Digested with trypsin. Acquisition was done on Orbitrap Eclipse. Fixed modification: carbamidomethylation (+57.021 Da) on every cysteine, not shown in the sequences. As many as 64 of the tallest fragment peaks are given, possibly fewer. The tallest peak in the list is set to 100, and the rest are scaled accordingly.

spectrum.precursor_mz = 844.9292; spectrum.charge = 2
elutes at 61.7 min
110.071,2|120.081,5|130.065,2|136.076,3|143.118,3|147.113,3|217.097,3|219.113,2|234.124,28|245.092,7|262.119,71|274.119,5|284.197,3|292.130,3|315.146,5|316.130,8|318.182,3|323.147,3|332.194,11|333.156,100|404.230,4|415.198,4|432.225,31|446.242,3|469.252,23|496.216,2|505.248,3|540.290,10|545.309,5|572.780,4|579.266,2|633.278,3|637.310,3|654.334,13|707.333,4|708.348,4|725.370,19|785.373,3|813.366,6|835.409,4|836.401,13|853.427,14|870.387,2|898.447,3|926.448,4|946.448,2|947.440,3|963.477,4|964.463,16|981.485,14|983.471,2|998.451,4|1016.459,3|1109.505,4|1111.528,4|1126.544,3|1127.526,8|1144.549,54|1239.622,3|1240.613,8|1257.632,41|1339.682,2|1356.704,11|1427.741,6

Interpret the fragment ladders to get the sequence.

The precursor ion at m/z 844.9292 carries charge 2+, so its neutral mass is 1687.844 Da.

y series, read from the C-terminus, starting from water plus a proton (19.018):
y1 147.113: +128.095 = K
y3 332.194: +185.081 = a mass that would fit A + N, or G + Q
y4 469.252: +137.058 = H
y5 540.290: +71.038 = A
y6 654.334: +114.044 = N
y7 725.370: +71.036 = A
y8 853.427: +128.057 = Q
y9 981.485: +128.058 = Q
y10 1144.549: +163.064 = Y
y11 1257.632: +113.083 = L/I
y12 1356.704: +99.072 = V
y13 1427.741: +71.037 = A
Mass difference, last y ion to MH+: 261.11 = a mass that would fit F + N

b-ion ladder, read starting at the N-terminus, from a single proton (1.007):
b2 262.119: +261.112 = a mass that would fit F + N
b3 333.156: +71.037 = A
b4 432.225: +99.069 = V
b5 545.309: +113.084 = L/I

Combined: [gap 261.112]AVLYQQANAH[gap 185.081]K. These steps give only the mass of each gap. Each L may be isoleucine.

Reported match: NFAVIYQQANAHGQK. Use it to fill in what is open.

- NF: calculated 261.111, observed 261.112
- GQ: calculated 185.080, observed 185.081
The whole peptide comes to 1687.843 Da, against 1687.844 measured.

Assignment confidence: 0.99
Peaks accounted for:
110.071  immonium H
120.081  immonium F
136.076  immonium Y
147.113  y1
219.113  int. FA
234.124  a2
245.092  b2-NH3
262.119  b2
284.197  int. AVI
292.130  int. YQ
315.146  b3-H2O
316.130  b3-NH3
318.182  int. FAV
323.147  int. NAH
332.194  y3
333.156  b3
404.230  a4
415.198  b4-NH3
432.225  b4
469.252  y4
540.290  y5
545.309  b5
572.780  y10++
637.310  y6-NH3
654.334  y6
708.348  y7-NH3
725.370  y7
853.427  y8
964.463  y9-NH3
981.485  y9
1127.526  y10-NH3
1144.549  y10
1240.613  y11-NH3
1257.632  y11
1339.682  y12-NH3
1356.704  y12
1427.741  y13